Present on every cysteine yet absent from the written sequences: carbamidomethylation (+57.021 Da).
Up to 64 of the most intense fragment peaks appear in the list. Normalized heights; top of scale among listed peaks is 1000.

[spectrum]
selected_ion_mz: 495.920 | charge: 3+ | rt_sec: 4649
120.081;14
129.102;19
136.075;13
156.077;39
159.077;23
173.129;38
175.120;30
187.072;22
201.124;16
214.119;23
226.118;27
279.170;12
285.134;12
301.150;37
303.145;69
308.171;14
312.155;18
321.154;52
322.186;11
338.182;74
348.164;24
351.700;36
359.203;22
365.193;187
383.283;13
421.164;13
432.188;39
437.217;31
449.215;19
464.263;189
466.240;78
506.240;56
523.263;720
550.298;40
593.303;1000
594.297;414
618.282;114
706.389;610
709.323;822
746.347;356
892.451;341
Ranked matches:
#1 (carb)-IAHVELADAGQYR: fairly confident, 85%
PTMs: carbamylation on the N-terminus
Molecular formula: C64H100N20O21
Monoisotopic mass: 1484.7372 Da
Bond coverage: 10 of 12
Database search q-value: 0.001
Protein match: Basement membrane-specific heparan sulfate proteoglycan core protein (HSPG2, P98160)
Position in protein: 3542-3554
Species: Homo sapiens
Residues the ladder does not order: I1-H3
Marked peaks: {"y1": 175.120, "y2": 338.182, "y3": 466.240, "y4": 523.263, "y5": 594.297, "y6": 709.323, "b3": 365.193, "b4": 464.263, "b5": 593.303, "b6": 706.389, "b8": 892.451, "y2-NH3": 321.154, "y3-NH3": 449.215, "y4-NH3": 506.240, "a1": 129.102, "internal AD-CO": 159.077, "internal AD": 187.072, "internal AHV": 308.171, "internal AHVE": 437.217, "imm(Y)": 136.075}

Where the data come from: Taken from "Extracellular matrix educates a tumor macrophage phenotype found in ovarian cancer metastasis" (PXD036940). The sample analysed here came from Homo sapiens. Sample details: clinical group: ovarian cancer metastasis; extract: ECM enrichment, urea solubilization, trypsin digest. The protease used was trypsin. Data were collected on Q Exactive.